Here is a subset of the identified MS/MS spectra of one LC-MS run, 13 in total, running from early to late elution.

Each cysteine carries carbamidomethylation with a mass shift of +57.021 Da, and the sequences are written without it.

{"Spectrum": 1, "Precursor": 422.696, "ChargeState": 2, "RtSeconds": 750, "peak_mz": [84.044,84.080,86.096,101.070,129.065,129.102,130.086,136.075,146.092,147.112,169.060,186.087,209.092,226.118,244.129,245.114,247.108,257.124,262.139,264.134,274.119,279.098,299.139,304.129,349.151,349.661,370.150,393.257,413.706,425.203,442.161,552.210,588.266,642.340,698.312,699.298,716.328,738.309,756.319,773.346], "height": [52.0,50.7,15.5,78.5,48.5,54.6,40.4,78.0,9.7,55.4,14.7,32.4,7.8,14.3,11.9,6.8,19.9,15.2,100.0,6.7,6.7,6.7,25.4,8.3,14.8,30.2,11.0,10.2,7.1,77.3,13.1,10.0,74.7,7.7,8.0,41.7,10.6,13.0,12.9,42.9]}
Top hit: AGQYYDK
Probability: 99%
Modifications: none; Molecular formula: C38H53N9O13; Theoretical neutral mass: 843.3763 Da
Assignments:
262.139 → y2
101.070 → a2
136.075 → immonium Y
425.203 → y3
588.266 → y4
147.112 → y1
129.102 → y1-18
84.044 → immonium Q-17
84.080 → immonium K-17
129.065 → b2
773.346 → y6
699.298 → y5-17
130.086 → y1-17
186.087 → int. GQ
349.661 → y5-18^2
257.124 → b3
349.151 → int. GQY
442.161 → int. YYD
756.319 → y6-17
244.129 → y2-18
716.328 → y5
698.312 → y5-18
245.114 → y2-17
279.098 → int. YD

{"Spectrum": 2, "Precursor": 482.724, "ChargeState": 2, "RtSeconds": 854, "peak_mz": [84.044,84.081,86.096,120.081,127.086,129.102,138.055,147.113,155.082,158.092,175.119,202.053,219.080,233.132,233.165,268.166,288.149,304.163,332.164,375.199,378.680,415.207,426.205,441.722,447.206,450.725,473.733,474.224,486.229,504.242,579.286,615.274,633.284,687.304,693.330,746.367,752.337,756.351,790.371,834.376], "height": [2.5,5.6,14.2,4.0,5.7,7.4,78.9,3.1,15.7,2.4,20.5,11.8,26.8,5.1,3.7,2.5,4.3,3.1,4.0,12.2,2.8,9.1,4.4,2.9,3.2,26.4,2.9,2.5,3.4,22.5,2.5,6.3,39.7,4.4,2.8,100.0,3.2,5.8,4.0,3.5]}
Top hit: AM[+15.9949]LEEAER
Probability: 99%
Modifications: oxidation on M2; Molecular formula: C38H65N11O16S; Theoretical neutral mass: 963.4331 Da
Assignments:
746.367 → y6
633.284 → y5
219.080 → b2
450.725 → parent-64^2
504.242 → y4
175.119 → y1
155.082 → b2-64
86.096 → immonium L/I
375.199 → y3
415.207 → y7-64^2
615.274 → y5-18
332.164 → b3
486.229 → y4-18
447.206 → y7^2
304.163 → y2
84.044 → immonium E-18
268.166 → b3-64
158.092 → y1-17

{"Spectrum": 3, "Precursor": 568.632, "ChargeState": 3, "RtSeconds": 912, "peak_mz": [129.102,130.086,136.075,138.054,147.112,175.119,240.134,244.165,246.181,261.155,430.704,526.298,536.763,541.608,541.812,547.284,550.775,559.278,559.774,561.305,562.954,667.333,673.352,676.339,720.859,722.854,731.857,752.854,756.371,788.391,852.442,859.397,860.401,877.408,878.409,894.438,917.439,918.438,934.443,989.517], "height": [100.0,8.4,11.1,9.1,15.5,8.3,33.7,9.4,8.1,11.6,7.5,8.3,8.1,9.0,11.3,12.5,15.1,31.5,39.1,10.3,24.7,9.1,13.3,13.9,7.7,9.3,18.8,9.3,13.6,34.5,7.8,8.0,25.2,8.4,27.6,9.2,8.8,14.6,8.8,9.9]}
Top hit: KLESQETSKLDNSPK
Probability: 99%
Modifications: none; Molecular formula: C71H122N20O28; Theoretical neutral mass: 1702.8737 Da
Assignments:
129.102 → y1-18
788.391 → y14^2
562.954 → parent-17^3
731.857 → y13^2
147.112 → y1
550.775 → y10-18^2
673.352 → y6
989.517 → y9
244.165 → y2
722.854 → y13-18^2
667.333 → y12^2
130.086 → y1-17
852.442 → parent^2

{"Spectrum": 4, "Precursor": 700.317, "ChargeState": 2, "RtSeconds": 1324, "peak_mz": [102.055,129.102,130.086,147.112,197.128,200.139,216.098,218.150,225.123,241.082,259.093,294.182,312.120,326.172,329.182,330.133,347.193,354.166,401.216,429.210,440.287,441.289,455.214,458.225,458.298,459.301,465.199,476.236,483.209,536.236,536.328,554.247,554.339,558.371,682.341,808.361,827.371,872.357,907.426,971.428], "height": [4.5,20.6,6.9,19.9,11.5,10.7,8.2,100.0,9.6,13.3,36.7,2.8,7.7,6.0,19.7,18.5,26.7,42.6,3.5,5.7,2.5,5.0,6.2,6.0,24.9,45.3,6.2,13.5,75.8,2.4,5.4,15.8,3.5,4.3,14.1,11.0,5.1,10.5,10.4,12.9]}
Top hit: TNNVVGTYNDM[+15.9949]R
Probability: 90%
Modifications: oxidation on M11; Molecular formula: C56H90N18O22S; Theoretical neutral mass: 1398.6198 Da
Assignments:
971.428 → y8
808.361 → y7-64
872.357 → y7
907.426 → y8-64
216.098 → b2
429.210 → b4
401.216 → a4

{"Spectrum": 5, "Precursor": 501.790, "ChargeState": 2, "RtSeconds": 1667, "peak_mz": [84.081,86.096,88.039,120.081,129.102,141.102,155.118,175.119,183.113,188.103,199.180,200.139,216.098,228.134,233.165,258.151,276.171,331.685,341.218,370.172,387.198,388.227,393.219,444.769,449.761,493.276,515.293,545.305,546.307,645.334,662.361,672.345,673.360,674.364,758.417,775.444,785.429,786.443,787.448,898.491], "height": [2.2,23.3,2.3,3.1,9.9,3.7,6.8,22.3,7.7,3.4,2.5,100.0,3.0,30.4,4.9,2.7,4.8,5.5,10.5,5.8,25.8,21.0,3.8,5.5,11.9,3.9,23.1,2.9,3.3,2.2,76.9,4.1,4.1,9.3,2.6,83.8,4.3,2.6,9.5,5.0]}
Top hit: NIIFKPDR
Probability: 99%
Modifications: none; Molecular formula: C46H75N13O12; Theoretical neutral mass: 1001.5658 Da
Assignments:
200.139 → a2
775.444 → y6
662.361 → y5
228.134 → b2
387.198 → y3
86.096 → immonium L/I
515.293 → y4
175.119 → y1
388.227 → y6^2
341.218 → b3
370.172 → y3-17
331.685 → y5^2
444.769 → y7^2
276.171 → int. FK
493.276 → parent-17^2
120.081 → immonium F
258.151 → y4^2
758.417 → y6-17
88.039 → immonium D
645.334 → y5-17
84.081 → immonium K-17

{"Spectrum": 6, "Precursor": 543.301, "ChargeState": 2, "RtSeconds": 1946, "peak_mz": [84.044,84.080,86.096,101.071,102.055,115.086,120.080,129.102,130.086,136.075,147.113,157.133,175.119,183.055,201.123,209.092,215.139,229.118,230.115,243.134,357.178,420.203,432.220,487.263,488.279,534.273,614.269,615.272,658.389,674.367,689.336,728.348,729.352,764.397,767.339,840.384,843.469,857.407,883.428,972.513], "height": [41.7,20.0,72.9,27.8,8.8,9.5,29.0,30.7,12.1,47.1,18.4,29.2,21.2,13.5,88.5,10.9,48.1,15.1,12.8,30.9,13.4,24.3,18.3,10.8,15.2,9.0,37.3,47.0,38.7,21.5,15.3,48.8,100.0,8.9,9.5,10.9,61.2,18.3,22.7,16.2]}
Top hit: IENAGLNNLK
Probability: 99%
Modifications: none; Molecular formula: C46H80N14O16; Theoretical neutral mass: 1084.5877 Da
Assignments:
86.096 → immonium L/I
843.469 → y8
215.139 → a2
84.044 → immonium E-18
658.389 → y6
243.134 → b2
129.102 → y1-18
84.080 → immonium K-17
147.113 → y1
972.513 → y9
488.279 → y4
357.178 → b3
130.086 → y1-17
102.055 → immonium E

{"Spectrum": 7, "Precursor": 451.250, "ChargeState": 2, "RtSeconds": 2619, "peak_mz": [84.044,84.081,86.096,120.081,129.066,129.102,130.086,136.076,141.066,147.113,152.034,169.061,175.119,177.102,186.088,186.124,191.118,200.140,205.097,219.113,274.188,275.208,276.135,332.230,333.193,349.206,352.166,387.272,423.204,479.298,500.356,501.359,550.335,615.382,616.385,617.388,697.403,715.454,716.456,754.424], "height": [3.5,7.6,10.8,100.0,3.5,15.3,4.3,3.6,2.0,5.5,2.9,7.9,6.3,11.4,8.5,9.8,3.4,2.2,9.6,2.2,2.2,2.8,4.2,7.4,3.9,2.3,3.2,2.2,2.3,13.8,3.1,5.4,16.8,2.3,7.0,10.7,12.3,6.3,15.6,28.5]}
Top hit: FGFAFGKK
Probability: 99%
Modifications: none; Molecular formula: C46H64N10O9; Theoretical neutral mass: 900.4858 Da
Assignments:
120.081 → immonium F
754.424 → y7
550.335 → y5
129.102 → y1-18
479.298 → y4
697.403 → y6
177.102 → a2
186.124 → int. GK
205.097 → b2
84.081 → immonium K-17
332.230 → y3
147.113 → y1
130.086 → y1-17
276.135 → int. GFA
333.193 → int. FGK
191.118 → int. FA-28
352.166 → b3
275.208 → y2
349.206 → y6^2
423.204 → b4
219.113 → int. FA

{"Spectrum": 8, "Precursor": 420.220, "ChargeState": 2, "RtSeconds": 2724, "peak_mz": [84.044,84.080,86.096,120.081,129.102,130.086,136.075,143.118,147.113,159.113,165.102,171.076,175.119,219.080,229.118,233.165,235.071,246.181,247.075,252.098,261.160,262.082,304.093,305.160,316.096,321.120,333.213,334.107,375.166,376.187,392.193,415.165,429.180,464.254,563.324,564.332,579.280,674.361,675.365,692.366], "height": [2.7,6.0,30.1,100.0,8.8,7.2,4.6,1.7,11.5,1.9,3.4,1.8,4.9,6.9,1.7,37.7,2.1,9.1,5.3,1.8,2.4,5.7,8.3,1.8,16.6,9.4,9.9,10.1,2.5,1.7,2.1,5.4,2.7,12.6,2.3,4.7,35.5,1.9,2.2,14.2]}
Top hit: FIDMSVK
Probability: 99%
Modifications: none; Molecular formula: C38H62N8O11S; Theoretical neutral mass: 838.4259 Da
Assignments:
120.081 → immonium F
233.165 → a2
579.280 → y5
86.096 → immonium L/I
316.096 → int. DMS-18
692.366 → y6
464.254 → y4
147.113 → y1
334.107 → int. DMS
333.213 → y3
246.181 → y2
129.102 → y1-18
130.086 → y1-17
219.080 → int. MS
84.080 → immonium K-17
247.075 → int. DM
261.160 → b2
229.118 → int. ID
376.187 → b3

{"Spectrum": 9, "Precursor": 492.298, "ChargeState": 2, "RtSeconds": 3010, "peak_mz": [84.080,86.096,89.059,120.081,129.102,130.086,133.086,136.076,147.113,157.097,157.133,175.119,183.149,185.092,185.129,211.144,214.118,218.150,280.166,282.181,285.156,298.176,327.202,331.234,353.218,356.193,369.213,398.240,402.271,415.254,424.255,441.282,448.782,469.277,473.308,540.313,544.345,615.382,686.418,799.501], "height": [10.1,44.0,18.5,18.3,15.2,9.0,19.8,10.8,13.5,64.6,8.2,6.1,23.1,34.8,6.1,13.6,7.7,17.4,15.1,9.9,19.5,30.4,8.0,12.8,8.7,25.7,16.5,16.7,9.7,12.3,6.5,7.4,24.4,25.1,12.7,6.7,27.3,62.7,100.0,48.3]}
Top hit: SPLAAAAAIAK
Probability: 99%
Modifications: none; Molecular formula: C44H78N12O13; Theoretical neutral mass: 982.5811 Da
Assignments:
686.418 → y8
157.097 → a2
615.382 → y7
799.501 → y9
86.096 → immonium L/I
185.092 → b2
298.176 → b3
544.345 → y6
448.782 → y10^2
183.149 → int. PL-28
285.156 → int. AAAA
218.150 → y2
369.213 → b4
129.102 → y1-18
280.166 → b3-18
211.144 → int. PL
147.113 → y1
331.234 → y3
473.308 → y5
84.080 → immonium K-17
282.181 → int. PLA
402.271 → y4
130.086 → y1-17
353.218 → int. PLAA
157.133 → int. LA-28
327.202 → int. LAAA
214.118 → int. AAA
424.255 → int. PLAAA
185.129 → int. LA

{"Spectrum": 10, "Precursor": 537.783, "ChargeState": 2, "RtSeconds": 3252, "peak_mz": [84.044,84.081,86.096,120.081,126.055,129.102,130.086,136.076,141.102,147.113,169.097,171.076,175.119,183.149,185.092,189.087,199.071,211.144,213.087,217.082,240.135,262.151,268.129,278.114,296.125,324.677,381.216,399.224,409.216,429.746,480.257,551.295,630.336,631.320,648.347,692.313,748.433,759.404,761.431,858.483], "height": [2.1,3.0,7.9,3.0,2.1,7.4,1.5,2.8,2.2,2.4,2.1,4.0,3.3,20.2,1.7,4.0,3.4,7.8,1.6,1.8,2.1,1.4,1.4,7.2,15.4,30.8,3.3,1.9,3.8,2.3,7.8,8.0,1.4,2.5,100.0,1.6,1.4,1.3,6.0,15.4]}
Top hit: ESPLPAAFSR
Probability: 99%
Modifications: none; Molecular formula: C48H75N13O15; Theoretical neutral mass: 1073.5506 Da
Assignments:
648.347 → y6
324.677 → y6^2
183.149 → int. PL-28
296.125 → b3-18
858.483 → y8
551.295 → y5
86.096 → immonium L/I
480.257 → y4
211.144 → int. PL
761.431 → y7
189.087 → a2
409.216 → y3
199.071 → b2-18
381.216 → y7^2
175.119 → y1
120.081 → immonium F
631.320 → y6-17
429.746 → y8^2
141.102 → int. PA-28
169.097 → int. PA
84.044 → immonium E-18
240.135 → int. PAA
217.082 → b2
185.092 → int. SP
630.336 → y6-18
262.151 → y2

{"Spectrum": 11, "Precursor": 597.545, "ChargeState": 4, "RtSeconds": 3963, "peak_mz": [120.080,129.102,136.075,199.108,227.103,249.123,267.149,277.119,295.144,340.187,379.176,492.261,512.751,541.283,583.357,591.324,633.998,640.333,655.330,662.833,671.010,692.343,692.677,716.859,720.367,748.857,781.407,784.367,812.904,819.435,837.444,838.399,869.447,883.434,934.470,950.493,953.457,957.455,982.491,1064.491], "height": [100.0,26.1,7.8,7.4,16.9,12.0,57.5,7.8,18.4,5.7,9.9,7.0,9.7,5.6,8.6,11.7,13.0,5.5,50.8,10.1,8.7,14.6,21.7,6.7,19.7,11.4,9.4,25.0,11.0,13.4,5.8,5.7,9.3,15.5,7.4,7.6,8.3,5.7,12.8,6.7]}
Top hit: FFEPEIKGDSPEKVEYIGM[+15.9949]R
Probability: 99%
Modifications: oxidation on M19; Molecular formula: C108H163N25O34S; Theoretical neutral mass: 2386.1515 Da
Assignments:
120.080 → immonium F
267.149 → a2
655.330 → y5
784.367 → y6
720.367 → y6-64
295.144 → b2
227.103 → int. EP
883.434 → y7
819.435 → y7-64
982.491 → y17^2
249.123 → int. FE-28
591.324 → y5-64
748.857 → y13^2
812.904 → y14^2
662.833 → y11^2
379.176 → y3
869.447 → y15^2
277.119 → int. FE
136.075 → immonium Y
950.493 → y17-64^2
199.108 → int. EP-28
492.261 → y4
716.859 → y13-64^2
837.444 → y15-64^2
340.187 → int. PEI
640.333 → int. PEIKGD

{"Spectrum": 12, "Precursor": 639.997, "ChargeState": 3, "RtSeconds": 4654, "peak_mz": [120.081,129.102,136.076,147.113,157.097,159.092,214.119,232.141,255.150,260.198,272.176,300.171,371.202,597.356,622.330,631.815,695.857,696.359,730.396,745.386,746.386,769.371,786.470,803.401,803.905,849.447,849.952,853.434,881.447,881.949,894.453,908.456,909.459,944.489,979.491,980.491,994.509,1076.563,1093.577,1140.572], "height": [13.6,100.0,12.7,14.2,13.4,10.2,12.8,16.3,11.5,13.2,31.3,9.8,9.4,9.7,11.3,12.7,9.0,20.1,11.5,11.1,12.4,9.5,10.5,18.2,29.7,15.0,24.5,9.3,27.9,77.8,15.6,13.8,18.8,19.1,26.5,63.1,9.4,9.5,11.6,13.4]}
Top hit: GVGVSQHIM[+15.9949]VGSFEDVLK
Probability: 90%
Modifications: oxidation on M9; Molecular formula: C84H136N22O27S; Theoretical neutral mass: 1916.9666 Da
Assignments:
129.102 → a2
803.905 → y14^2 M+1
881.447 → y16^2
849.952 → y16-64^2 M+1
803.401 → y14^2
894.453 → y8
849.447 → y16-64^2
147.113 → y1
120.081 → immonium F
1140.572 → y10
157.097 → b2
260.198 → y2
214.119 → b3
1076.563 → y10-64
695.857 → y12^2

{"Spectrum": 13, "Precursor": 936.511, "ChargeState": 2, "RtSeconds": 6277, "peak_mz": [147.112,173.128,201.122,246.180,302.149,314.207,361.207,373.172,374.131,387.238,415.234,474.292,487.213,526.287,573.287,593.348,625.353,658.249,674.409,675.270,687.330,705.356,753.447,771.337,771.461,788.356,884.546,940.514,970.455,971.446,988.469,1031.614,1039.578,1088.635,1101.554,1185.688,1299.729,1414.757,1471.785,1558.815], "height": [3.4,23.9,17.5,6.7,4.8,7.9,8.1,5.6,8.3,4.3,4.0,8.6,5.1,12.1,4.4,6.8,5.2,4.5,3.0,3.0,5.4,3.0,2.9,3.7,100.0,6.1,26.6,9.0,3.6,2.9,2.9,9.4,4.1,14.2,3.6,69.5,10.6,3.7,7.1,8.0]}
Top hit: SIISGDNPGFIPSILDVK
Probability: 99%
Modifications: none; Molecular formula: C85H138N20O27; Theoretical neutral mass: 1871.0040 Da
Assignments:
771.461 → y7
1185.688 → y11
884.546 → y8
173.128 → a2
201.122 → b2
1088.635 → y10
526.287 → int. PSILD
1299.729 → y12
1031.614 → y9
474.292 → y4
374.131 → int. SGDN
361.207 → y3
1558.815 → y15
314.207 → b3
1471.785 → y14
593.348 → y11^2
246.180 → y2
373.172 → int. ISGD
687.330 → b7
625.353 → int. PSILDV
302.149 → int. PGF
573.287 → b6
415.234 → int. PGFI
1414.757 → y13
970.455 → b10-18
1101.554 → b11
147.112 → y1
674.409 → y6
753.447 → y7-18
988.469 → b10
971.446 → b10-17

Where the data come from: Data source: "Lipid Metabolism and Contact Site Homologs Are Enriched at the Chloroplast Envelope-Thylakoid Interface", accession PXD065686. The biological material was derived from Lathyrus oleraceus. Conditions of this sample: material: chloroplast membrane fraction; extract: sucrose gradient membrane fraction, in-gel tryptic digest. Enzymatic digestion was performed using trypsin. Acquisition was done on Orbitrap Eclipse.